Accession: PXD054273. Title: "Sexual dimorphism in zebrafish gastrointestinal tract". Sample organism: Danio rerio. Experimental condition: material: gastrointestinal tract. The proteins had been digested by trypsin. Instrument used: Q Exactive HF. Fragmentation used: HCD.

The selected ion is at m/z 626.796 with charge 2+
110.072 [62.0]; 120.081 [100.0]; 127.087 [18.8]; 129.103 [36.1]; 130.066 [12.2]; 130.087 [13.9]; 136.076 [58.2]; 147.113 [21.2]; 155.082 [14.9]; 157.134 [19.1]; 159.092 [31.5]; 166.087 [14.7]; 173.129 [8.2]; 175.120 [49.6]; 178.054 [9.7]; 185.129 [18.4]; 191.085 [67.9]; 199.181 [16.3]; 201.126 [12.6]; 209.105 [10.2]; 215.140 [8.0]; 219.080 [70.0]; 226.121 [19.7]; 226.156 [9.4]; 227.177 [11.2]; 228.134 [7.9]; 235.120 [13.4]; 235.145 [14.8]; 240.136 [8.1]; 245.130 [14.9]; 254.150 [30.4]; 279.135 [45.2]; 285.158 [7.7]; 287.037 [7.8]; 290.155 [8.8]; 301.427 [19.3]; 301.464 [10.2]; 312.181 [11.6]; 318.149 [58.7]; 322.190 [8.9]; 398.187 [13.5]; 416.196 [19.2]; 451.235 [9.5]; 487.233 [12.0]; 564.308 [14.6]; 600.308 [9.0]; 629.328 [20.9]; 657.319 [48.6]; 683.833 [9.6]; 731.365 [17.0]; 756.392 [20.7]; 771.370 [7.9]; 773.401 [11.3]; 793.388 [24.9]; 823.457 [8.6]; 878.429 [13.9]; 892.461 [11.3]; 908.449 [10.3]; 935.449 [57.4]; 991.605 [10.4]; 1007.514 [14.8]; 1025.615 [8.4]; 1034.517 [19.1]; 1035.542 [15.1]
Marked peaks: 279.135 = y2 | 416.196 = y3 | 487.233 = y4 | 600.308 = y5 | 731.365 = y6 | 878.429 = y7 | 935.449 = y8 | 1034.517 = y9 | 219.080 = b2 | 318.149 = b3 | 155.082 = b2-CH4SO | 254.150 = b3-CH4SO | 773.401 = b8-CH4SO | 1007.514 = b10-CH4SO | 191.085 = a2 | 290.155 = a3 | 157.134 = int. LA-CO | 185.129 = int. LA | 209.105 = int. AH | 228.134 = int. AVG | 235.120 = int. HP | 322.190 = int. LAH | 110.072 = immonium H | 120.081 = immonium F | 136.076 = immonium Y
Likeliest peptide: M(+15.99)AVGFMLAHPY
Conf.: 99%
Chemical formula: C58H85N13O14S2
Monoisotopic mass: 1251.5780 Da
Matched intensity: 55%
Cleavages seen: 8 of 10
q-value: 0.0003
Source protein: Alpha-amylase (amy2a, Q6P5J0)
Species: Danio rerio
Neutral mass: 1251.577 Da
Cleavage: one end was not made by the enzyme
Residues whose order the peaks leave open: M1-A2, P10-Y11